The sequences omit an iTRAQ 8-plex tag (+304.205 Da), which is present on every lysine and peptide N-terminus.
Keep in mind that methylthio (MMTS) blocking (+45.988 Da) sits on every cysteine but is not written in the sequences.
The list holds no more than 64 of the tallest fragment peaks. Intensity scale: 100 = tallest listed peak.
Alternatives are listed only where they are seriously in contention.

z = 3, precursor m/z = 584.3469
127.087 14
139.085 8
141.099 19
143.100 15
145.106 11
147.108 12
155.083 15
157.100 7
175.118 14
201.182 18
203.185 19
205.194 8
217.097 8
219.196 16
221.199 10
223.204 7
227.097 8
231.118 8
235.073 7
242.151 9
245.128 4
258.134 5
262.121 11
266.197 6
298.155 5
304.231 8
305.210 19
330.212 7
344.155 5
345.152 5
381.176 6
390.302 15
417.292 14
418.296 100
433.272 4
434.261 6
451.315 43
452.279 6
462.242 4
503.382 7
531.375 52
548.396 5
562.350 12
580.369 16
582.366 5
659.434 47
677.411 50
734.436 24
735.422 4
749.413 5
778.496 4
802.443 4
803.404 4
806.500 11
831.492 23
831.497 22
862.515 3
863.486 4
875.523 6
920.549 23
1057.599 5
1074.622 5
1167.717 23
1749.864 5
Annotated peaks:
internal PG-CO	127.087
internal PG	155.083
internal IQ	242.151
whole tag	305.210
y3-H2O(2+)	330.212
internal PGPE	381.176
a1	390.302
b1	418.296
y1	451.315
a2	503.382
b2	531.375
y2-H2O	562.350
y2	580.369
b3	659.434
y3	677.411
y4	734.436
b4	806.500
y5	831.492
b5	920.549
b7-NH3	1057.599
b7	1074.622
Best hit: IIQFNPGPEK
Match confidence: very strong, 99%
PTMs: only the fixed ones; Formula: C67[13C]14H131N19[15N]2O21; Theoretical neutral mass: 1750.0239 Da; Mass error: -2.9 ppm; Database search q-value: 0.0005; Source protein: Glucosamine-6-phosphate deaminase 1 (GNPDA1, P46926)

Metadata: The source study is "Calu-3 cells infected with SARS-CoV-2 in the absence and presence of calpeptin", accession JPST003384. Origin (species): Homo sapiens. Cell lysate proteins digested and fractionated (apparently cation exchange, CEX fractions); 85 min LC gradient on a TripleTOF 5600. Sample details: strain: Calu-3; material: cells. Proteins were cut into peptides with trypsin. For these measurements the instrument was TripleTOF 5600.